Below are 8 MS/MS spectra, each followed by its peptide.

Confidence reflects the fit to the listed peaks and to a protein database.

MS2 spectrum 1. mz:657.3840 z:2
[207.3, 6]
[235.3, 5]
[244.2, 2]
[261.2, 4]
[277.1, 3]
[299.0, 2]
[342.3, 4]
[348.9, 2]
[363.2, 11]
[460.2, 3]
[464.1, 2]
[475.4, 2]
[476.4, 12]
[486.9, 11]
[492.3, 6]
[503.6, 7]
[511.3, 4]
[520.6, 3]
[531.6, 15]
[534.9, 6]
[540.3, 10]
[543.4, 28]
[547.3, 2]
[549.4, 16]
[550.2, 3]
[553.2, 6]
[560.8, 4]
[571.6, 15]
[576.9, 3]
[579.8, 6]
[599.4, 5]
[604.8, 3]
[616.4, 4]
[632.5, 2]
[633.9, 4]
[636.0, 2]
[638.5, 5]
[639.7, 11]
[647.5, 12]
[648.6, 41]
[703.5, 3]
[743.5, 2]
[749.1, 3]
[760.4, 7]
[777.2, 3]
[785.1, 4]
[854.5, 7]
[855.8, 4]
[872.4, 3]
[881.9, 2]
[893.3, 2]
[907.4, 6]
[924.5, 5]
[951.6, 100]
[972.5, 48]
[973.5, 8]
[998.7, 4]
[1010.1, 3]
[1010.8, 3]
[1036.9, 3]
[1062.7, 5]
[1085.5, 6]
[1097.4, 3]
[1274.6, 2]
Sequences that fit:
1) AYQPPSVPTLLK - 85%
2) something else - 15%
Annotated peaks:
[207.3, 6] = unknown
[235.3, 5] = unknown
[244.2, 2] = unknown
[261.2, 4] = unknown
[277.1, 3] = unknown
[299.0, 2] = unknown
[342.3, 4] = unknown
[348.9, 2] = unknown
[363.2, 11] = b3
[460.2, 3] = b4
[464.1, 2] = unknown
[475.4, 2] = unknown
[476.4, 12] = y9++
[486.9, 11] = unknown
[492.3, 6] = unknown
[503.6, 7] = unknown
[511.3, 4] = unknown
[520.6, 3] = unknown
[531.6, 15] = y10-H2O++
[534.9, 6] = unknown
[540.3, 10] = b5-NH3 or y10++
[543.4, 28] = unknown
[547.3, 2] = unknown
[549.4, 16] = unknown
[550.2, 3] = unknown
[553.2, 6] = unknown
[560.8, 4] = unknown
[571.6, 15] = y5
[576.9, 3] = unknown
[579.8, 6] = unknown
[599.4, 5] = unknown
[604.8, 3] = unknown
[616.4, 4] = unknown
[632.5, 2] = unknown
[633.9, 4] = unknown
[636.0, 2] = unknown
[638.5, 5] = unknown
[639.7, 11] = unknown
[647.5, 12] = unknown
[648.6, 41] = p-H2O++
[703.5, 3] = unknown
[743.5, 2] = b7
[749.1, 3] = unknown
[760.4, 7] = unknown
[777.2, 3] = unknown
[785.1, 4] = unknown
[854.5, 7] = y8
[855.8, 4] = unknown
[872.4, 3] = unknown
[881.9, 2] = unknown
[893.3, 2] = unknown
[907.4, 6] = unknown
[924.5, 5] = b9-NH3
[951.6, 100] = y9
[972.5, 48] = unknown
[973.5, 8] = unknown
[998.7, 4] = unknown
[1010.1, 3] = unknown
[1010.8, 3] = unknown
[1036.9, 3] = unknown
[1062.7, 5] = y10-NH3
[1085.5, 6] = unknown
[1097.4, 3] = unknown
[1274.6, 2] = unknown

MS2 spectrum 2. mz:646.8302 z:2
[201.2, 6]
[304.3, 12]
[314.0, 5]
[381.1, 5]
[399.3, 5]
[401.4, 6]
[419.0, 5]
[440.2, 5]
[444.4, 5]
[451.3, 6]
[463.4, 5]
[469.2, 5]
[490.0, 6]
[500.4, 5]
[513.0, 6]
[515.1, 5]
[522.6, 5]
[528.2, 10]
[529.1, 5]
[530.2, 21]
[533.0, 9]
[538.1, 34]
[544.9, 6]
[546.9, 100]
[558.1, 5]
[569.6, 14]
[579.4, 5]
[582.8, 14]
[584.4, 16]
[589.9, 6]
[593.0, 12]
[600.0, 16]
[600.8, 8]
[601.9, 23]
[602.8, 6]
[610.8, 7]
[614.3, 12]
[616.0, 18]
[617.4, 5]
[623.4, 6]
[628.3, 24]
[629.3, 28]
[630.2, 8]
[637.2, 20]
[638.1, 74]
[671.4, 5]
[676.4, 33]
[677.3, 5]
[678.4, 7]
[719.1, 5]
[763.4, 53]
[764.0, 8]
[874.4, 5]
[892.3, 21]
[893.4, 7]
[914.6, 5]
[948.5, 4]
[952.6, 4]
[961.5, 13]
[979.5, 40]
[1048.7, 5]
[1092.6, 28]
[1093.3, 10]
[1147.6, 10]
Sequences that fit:
1) TVLSESPQFER - 99%
Annotated peaks:
[201.2, 6] = b2
[304.3, 12] = y2
[314.0, 5] = b3
[381.1, 5] = unknown
[399.3, 5] = unknown
[401.4, 6] = b4
[419.0, 5] = unknown
[440.2, 5] = unknown
[444.4, 5] = unknown
[451.3, 6] = y3
[463.4, 5] = unknown
[469.2, 5] = unknown
[490.0, 6] = unknown
[500.4, 5] = unknown
[513.0, 6] = unknown
[515.1, 5] = unknown
[522.6, 5] = unknown
[528.2, 10] = unknown
[529.1, 5] = unknown
[530.2, 21] = b5
[533.0, 9] = unknown
[538.1, 34] = y9-H2O++
[544.9, 6] = unknown
[546.9, 100] = y9++
[558.1, 5] = unknown
[569.6, 14] = unknown
[579.4, 5] = y4
[582.8, 14] = unknown
[584.4, 16] = unknown
[589.9, 6] = unknown
[593.0, 12] = unknown
[600.0, 16] = unknown
[600.8, 8] = unknown
[601.9, 23] = unknown
[602.8, 6] = unknown
[610.8, 7] = unknown
[614.3, 12] = unknown
[616.0, 18] = unknown
[617.4, 5] = b6
[623.4, 6] = unknown
[628.3, 24] = unknown
[629.3, 28] = unknown
[630.2, 8] = unknown
[637.2, 20] = unknown
[638.1, 74] = p-H2O++
[671.4, 5] = unknown
[676.4, 33] = y5
[677.3, 5] = y5 iso1
[678.4, 7] = unknown
[719.1, 5] = unknown
[763.4, 53] = y6
[764.0, 8] = unknown
[874.4, 5] = y7-H2O
[892.3, 21] = y7
[893.4, 7] = y7 iso1
[914.6, 5] = unknown
[948.5, 4] = unknown
[952.6, 4] = unknown
[961.5, 13] = y8-H2O or a9
[979.5, 40] = y8
[1048.7, 5] = unknown
[1092.6, 28] = y9
[1093.3, 10] = unknown
[1147.6, 10] = unknown

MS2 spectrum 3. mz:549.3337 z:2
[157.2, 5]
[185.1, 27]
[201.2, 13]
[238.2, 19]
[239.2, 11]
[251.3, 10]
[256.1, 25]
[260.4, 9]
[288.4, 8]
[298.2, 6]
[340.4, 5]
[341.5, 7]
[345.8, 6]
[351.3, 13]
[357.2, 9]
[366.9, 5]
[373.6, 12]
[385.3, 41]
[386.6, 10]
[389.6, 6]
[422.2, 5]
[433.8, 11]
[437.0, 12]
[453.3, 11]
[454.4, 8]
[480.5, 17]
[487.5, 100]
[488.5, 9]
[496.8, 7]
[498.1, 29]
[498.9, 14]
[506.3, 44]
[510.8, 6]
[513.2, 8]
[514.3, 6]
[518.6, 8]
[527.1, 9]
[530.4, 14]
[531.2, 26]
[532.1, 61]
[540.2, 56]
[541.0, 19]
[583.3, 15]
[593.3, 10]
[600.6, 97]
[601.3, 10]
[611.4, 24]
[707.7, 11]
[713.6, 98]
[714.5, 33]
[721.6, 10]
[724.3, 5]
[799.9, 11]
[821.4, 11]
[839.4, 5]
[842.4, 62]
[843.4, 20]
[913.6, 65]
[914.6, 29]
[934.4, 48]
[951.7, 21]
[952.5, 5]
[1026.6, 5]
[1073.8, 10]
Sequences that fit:
1) SPAEILNLIK - 99%
Annotated peaks:
[157.2, 5] = a2
[185.1, 27] = b2
[201.2, 13] = unknown
[238.2, 19] = b3-H2O
[239.2, 11] = unknown
[251.3, 10] = unknown
[256.1, 25] = b3
[260.4, 9] = y2
[288.4, 8] = unknown
[298.2, 6] = unknown
[340.4, 5] = unknown
[341.5, 7] = unknown
[345.8, 6] = unknown
[351.3, 13] = unknown
[357.2, 9] = unknown
[366.9, 5] = unknown
[373.6, 12] = y3
[385.3, 41] = b4
[386.6, 10] = unknown
[389.6, 6] = unknown
[422.2, 5] = y7++
[433.8, 11] = unknown
[437.0, 12] = unknown
[453.3, 11] = unknown
[454.4, 8] = unknown
[480.5, 17] = unknown
[487.5, 100] = y4
[488.5, 9] = y4 iso1
[496.8, 7] = unknown
[498.1, 29] = unknown
[498.9, 14] = unknown
[506.3, 44] = unknown
[510.8, 6] = unknown
[513.2, 8] = unknown
[514.3, 6] = unknown
[518.6, 8] = unknown
[527.1, 9] = unknown
[530.4, 14] = unknown
[531.2, 26] = unknown
[532.1, 61] = unknown
[540.2, 56] = p-H2O++
[541.0, 19] = unknown
[583.3, 15] = unknown
[593.3, 10] = b6-H2O
[600.6, 97] = y5
[601.3, 10] = unknown
[611.4, 24] = b6
[707.7, 11] = unknown
[713.6, 98] = y6
[714.5, 33] = y6 iso1
[721.6, 10] = unknown
[724.3, 5] = unknown
[799.9, 11] = unknown
[821.4, 11] = b8-NH3
[839.4, 5] = unknown
[842.4, 62] = y7
[843.4, 20] = y7 iso1
[913.6, 65] = y8
[914.6, 29] = y8 iso1
[934.4, 48] = unknown
[951.7, 21] = b9
[952.5, 5] = b9 iso1
[1026.6, 5] = unknown
[1073.8, 10] = unknown

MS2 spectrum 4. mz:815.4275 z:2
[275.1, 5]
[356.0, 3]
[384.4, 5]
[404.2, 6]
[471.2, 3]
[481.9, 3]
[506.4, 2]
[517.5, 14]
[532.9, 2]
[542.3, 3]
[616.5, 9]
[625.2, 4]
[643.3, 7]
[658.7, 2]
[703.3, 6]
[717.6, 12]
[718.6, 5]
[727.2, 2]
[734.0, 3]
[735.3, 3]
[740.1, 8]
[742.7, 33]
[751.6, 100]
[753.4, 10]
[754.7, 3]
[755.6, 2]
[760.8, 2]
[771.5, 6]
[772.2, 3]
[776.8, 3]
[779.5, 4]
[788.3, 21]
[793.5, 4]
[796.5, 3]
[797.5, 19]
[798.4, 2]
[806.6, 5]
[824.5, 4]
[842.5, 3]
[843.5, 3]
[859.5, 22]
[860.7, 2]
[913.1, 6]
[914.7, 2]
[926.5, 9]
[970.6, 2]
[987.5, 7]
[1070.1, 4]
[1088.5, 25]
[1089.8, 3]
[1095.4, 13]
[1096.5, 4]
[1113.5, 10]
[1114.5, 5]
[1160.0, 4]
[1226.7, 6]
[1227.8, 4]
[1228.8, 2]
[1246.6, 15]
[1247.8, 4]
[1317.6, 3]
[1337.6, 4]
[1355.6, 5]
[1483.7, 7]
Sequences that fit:
1) GAPSASATQAATVIEGAK - 99%
Annotated peaks:
[275.1, 5] = y3
[356.0, 3] = unknown
[384.4, 5] = unknown
[404.2, 6] = y4
[471.2, 3] = b6
[481.9, 3] = unknown
[506.4, 2] = unknown
[517.5, 14] = y5
[532.9, 2] = unknown
[542.3, 3] = b7
[616.5, 9] = y6
[625.2, 4] = b8-H2O
[643.3, 7] = b8
[658.7, 2] = unknown
[703.3, 6] = unknown
[717.6, 12] = y7
[718.6, 5] = y7 iso1
[727.2, 2] = unknown
[734.0, 3] = unknown
[735.3, 3] = unknown
[740.1, 8] = unknown
[742.7, 33] = y16-H2O++
[751.6, 100] = y16++
[753.4, 10] = b9-H2O
[754.7, 3] = unknown
[755.6, 2] = unknown
[760.8, 2] = unknown
[771.5, 6] = unknown
[772.2, 3] = unknown
[776.8, 3] = unknown
[779.5, 4] = unknown
[788.3, 21] = y8
[793.5, 4] = unknown
[796.5, 3] = unknown
[797.5, 19] = unknown
[798.4, 2] = unknown
[806.6, 5] = p-H2O++
[824.5, 4] = b10-H2O
[842.5, 3] = unknown
[843.5, 3] = unknown
[859.5, 22] = y9
[860.7, 2] = y9 iso1
[913.1, 6] = unknown
[914.7, 2] = unknown
[926.5, 9] = unknown
[970.6, 2] = y10-NH3
[987.5, 7] = y10
[1070.1, 4] = unknown
[1088.5, 25] = y11
[1089.8, 3] = unknown
[1095.4, 13] = b13-H2O
[1096.5, 4] = unknown
[1113.5, 10] = b13
[1114.5, 5] = b13 iso1
[1160.0, 4] = unknown
[1226.7, 6] = b14
[1227.8, 4] = b14 iso1
[1228.8, 2] = unknown
[1246.6, 15] = y13
[1247.8, 4] = y13 iso1
[1317.6, 3] = y14
[1337.6, 4] = b15-H2O
[1355.6, 5] = b15
[1483.7, 7] = unknown

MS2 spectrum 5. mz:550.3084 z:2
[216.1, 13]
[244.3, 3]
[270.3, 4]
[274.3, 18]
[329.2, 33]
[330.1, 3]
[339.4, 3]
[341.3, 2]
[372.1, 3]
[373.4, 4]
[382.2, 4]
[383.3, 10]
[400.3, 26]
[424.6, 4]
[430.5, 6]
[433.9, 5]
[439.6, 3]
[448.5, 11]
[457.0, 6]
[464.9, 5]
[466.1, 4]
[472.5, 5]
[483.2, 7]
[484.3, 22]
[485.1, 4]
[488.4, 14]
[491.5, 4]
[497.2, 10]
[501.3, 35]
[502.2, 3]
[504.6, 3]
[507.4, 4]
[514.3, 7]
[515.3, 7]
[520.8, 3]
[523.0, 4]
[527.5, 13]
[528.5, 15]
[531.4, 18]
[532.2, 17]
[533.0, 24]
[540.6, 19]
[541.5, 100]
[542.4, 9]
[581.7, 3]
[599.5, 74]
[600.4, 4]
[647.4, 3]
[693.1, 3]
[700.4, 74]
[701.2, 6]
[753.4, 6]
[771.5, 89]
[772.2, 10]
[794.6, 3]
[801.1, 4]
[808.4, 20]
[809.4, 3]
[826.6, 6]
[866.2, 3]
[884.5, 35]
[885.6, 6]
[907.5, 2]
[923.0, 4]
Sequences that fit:
1) TNIATPLDVR - 99%
Annotated peaks:
[216.1, 13] = b2
[244.3, 3] = unknown
[270.3, 4] = unknown
[274.3, 18] = y2
[329.2, 33] = b3
[330.1, 3] = unknown
[339.4, 3] = unknown
[341.3, 2] = unknown
[372.1, 3] = unknown
[373.4, 4] = unknown
[382.2, 4] = b4-H2O
[383.3, 10] = b4-NH3
[400.3, 26] = b4
[424.6, 4] = unknown
[430.5, 6] = unknown
[433.9, 5] = unknown
[439.6, 3] = unknown
[448.5, 11] = unknown
[457.0, 6] = unknown
[464.9, 5] = unknown
[466.1, 4] = unknown
[472.5, 5] = unknown
[483.2, 7] = b5-H2O
[484.3, 22] = b5-NH3
[485.1, 4] = b5-NH3 iso1
[488.4, 14] = unknown
[491.5, 4] = unknown
[497.2, 10] = unknown
[501.3, 35] = b5
[502.2, 3] = unknown
[504.6, 3] = unknown
[507.4, 4] = unknown
[514.3, 7] = unknown
[515.3, 7] = unknown
[520.8, 3] = unknown
[523.0, 4] = unknown
[527.5, 13] = unknown
[528.5, 15] = unknown
[531.4, 18] = unknown
[532.2, 17] = unknown
[533.0, 24] = unknown
[540.6, 19] = unknown
[541.5, 100] = p-H2O++
[542.4, 9] = unknown
[581.7, 3] = unknown
[599.5, 74] = y5
[600.4, 4] = y5 iso1
[647.4, 3] = unknown
[693.1, 3] = unknown
[700.4, 74] = y6
[701.2, 6] = y6 iso1
[753.4, 6] = y7-H2O
[771.5, 89] = y7
[772.2, 10] = unknown
[794.6, 3] = unknown
[801.1, 4] = unknown
[808.4, 20] = b8-H2O
[809.4, 3] = unknown
[826.6, 6] = b8
[866.2, 3] = unknown
[884.5, 35] = y8
[885.6, 6] = y8 iso1
[907.5, 2] = b9-H2O
[923.0, 4] = unknown

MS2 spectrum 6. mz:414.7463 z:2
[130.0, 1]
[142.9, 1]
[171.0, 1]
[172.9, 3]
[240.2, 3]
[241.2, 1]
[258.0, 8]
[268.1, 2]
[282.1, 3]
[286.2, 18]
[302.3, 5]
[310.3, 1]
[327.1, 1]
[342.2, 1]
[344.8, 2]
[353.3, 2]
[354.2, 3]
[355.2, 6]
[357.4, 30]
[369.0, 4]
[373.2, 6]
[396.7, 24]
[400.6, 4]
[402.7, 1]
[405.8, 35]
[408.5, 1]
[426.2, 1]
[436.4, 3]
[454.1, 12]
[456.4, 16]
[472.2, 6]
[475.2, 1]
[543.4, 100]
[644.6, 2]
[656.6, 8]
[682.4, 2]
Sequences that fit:
1) DGLSVPLK - 99%
Annotated peaks:
[130.0, 1] = unknown
[142.9, 1] = unknown
[171.0, 1] = unknown
[172.9, 3] = b2
[240.2, 3] = unknown
[241.2, 1] = unknown
[258.0, 8] = a3
[268.1, 2] = b3-H2O
[282.1, 3] = unknown
[286.2, 18] = b3
[302.3, 5] = unknown
[310.3, 1] = unknown
[327.1, 1] = unknown
[342.2, 1] = unknown
[344.8, 2] = unknown
[353.3, 2] = unknown
[354.2, 3] = unknown
[355.2, 6] = b4-H2O
[357.4, 30] = y3
[369.0, 4] = unknown
[373.2, 6] = b4
[396.7, 24] = unknown
[400.6, 4] = unknown
[402.7, 1] = unknown
[405.8, 35] = p-H2O++
[408.5, 1] = unknown
[426.2, 1] = unknown
[436.4, 3] = unknown
[454.1, 12] = b5-H2O
[456.4, 16] = y4
[472.2, 6] = b5
[475.2, 1] = unknown
[543.4, 100] = y5
[644.6, 2] = unknown
[656.6, 8] = y6
[682.4, 2] = unknown

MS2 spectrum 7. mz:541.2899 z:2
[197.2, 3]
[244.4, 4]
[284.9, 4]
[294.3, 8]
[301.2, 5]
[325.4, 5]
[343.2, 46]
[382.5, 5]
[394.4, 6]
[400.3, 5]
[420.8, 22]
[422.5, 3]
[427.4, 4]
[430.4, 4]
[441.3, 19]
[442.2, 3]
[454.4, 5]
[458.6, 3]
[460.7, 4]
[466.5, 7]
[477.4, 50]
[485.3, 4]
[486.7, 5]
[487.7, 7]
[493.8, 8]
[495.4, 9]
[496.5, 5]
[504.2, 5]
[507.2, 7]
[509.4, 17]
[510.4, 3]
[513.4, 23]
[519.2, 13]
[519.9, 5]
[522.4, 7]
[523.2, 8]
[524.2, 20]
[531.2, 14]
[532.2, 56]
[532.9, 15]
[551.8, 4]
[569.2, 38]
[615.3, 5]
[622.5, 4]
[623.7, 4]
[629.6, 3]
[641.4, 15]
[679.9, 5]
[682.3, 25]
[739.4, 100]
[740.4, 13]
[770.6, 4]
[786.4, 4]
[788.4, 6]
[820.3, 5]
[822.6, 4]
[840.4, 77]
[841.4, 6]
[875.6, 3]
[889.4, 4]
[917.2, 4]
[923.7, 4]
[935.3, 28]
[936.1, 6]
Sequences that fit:
1) GAITGLQFM(ox)K - 99%
Annotated peaks:
[197.2, 3] = unknown
[244.4, 4] = unknown
[284.9, 4] = unknown
[294.3, 8] = y2
[301.2, 5] = unknown
[325.4, 5] = unknown
[343.2, 46] = b4
[382.5, 5] = unknown
[394.4, 6] = unknown
[400.3, 5] = b5
[420.8, 22] = y7++
[422.5, 3] = unknown
[427.4, 4] = unknown
[430.4, 4] = unknown
[441.3, 19] = y3
[442.2, 3] = y3 iso1
[454.4, 5] = unknown
[458.6, 3] = unknown
[460.7, 4] = unknown
[466.5, 7] = unknown
[477.4, 50] = y8++
[485.3, 4] = unknown
[486.7, 5] = unknown
[487.7, 7] = unknown
[493.8, 8] = unknown
[495.4, 9] = b6-H2O
[496.5, 5] = unknown
[504.2, 5] = unknown
[507.2, 7] = unknown
[509.4, 17] = unknown
[510.4, 3] = unknown
[513.4, 23] = b6
[519.2, 13] = unknown
[519.9, 5] = unknown
[522.4, 7] = unknown
[523.2, 8] = unknown
[524.2, 20] = unknown
[531.2, 14] = unknown
[532.2, 56] = p-H2O++
[532.9, 15] = unknown
[551.8, 4] = unknown
[569.2, 38] = y4
[615.3, 5] = unknown
[622.5, 4] = unknown
[623.7, 4] = unknown
[629.6, 3] = unknown
[641.4, 15] = b7
[679.9, 5] = unknown
[682.3, 25] = y5
[739.4, 100] = y6
[740.4, 13] = y6 iso1
[770.6, 4] = b8-H2O
[786.4, 4] = unknown
[788.4, 6] = b8
[820.3, 5] = unknown
[822.6, 4] = unknown
[840.4, 77] = y7
[841.4, 6] = y7 iso1
[875.6, 3] = unknown
[889.4, 4] = unknown
[917.2, 4] = unknown
[923.7, 4] = unknown
[935.3, 28] = b9
[936.1, 6] = b9 iso1

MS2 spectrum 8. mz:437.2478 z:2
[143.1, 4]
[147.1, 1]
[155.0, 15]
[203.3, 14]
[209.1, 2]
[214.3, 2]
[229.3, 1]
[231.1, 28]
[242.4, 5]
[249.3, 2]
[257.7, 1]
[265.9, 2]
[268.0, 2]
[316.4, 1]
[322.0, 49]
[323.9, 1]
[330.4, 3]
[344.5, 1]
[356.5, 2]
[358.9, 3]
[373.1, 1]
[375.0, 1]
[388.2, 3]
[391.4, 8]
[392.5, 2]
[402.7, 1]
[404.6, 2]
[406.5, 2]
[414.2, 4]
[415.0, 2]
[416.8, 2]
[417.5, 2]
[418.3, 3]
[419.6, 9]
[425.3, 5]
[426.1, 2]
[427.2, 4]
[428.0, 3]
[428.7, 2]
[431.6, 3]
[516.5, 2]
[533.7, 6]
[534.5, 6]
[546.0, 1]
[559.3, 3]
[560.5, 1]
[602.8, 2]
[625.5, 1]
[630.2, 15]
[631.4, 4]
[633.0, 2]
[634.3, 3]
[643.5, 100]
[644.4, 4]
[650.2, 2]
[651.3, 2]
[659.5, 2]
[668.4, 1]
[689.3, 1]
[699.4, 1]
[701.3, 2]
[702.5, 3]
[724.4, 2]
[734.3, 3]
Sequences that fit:
1) VMPQGTLK - 95%
Annotated peaks:
[143.1, 4] = unknown
[147.1, 1] = unknown
[155.0, 15] = unknown
[203.3, 14] = a2
[209.1, 2] = unknown
[214.3, 2] = unknown
[229.3, 1] = unknown
[231.1, 28] = b2
[242.4, 5] = unknown
[249.3, 2] = unknown
[257.7, 1] = unknown
[265.9, 2] = unknown
[268.0, 2] = unknown
[316.4, 1] = unknown
[322.0, 49] = y6++
[323.9, 1] = unknown
[330.4, 3] = unknown
[344.5, 1] = unknown
[356.5, 2] = unknown
[358.9, 3] = unknown
[373.1, 1] = unknown
[375.0, 1] = unknown
[388.2, 3] = unknown
[391.4, 8] = unknown
[392.5, 2] = unknown
[402.7, 1] = unknown
[404.6, 2] = unknown
[406.5, 2] = unknown
[414.2, 4] = unknown
[415.0, 2] = unknown
[416.8, 2] = unknown
[417.5, 2] = unknown
[418.3, 3] = y4
[419.6, 9] = unknown
[425.3, 5] = unknown
[426.1, 2] = unknown
[427.2, 4] = unknown
[428.0, 3] = unknown
[428.7, 2] = unknown
[431.6, 3] = unknown
[516.5, 2] = unknown
[533.7, 6] = unknown
[534.5, 6] = unknown
[546.0, 1] = unknown
[559.3, 3] = unknown
[560.5, 1] = unknown
[602.8, 2] = unknown
[625.5, 1] = unknown
[630.2, 15] = unknown
[631.4, 4] = unknown
[633.0, 2] = unknown
[634.3, 3] = unknown
[643.5, 100] = y6
[644.4, 4] = y6 iso1
[650.2, 2] = unknown
[651.3, 2] = unknown
[659.5, 2] = unknown
[668.4, 1] = unknown
[689.3, 1] = unknown
[699.4, 1] = unknown
[701.3, 2] = unknown
[702.5, 3] = unknown
[724.4, 2] = unknown
[734.3, 3] = unknown

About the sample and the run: Species of origin: Serendipita vermifera MAFF 305830. Fungal material lysed in SDS buffer, proteins TCA-precipitated, denatured, reduced and trypsin-digested; peptides analysed by two-dimensional LC-MS/MS on an LTQ Orbitrap. Digestion enzyme: trypsin. Fragments were measured at unit resolution, so match them within 0.5 m/z.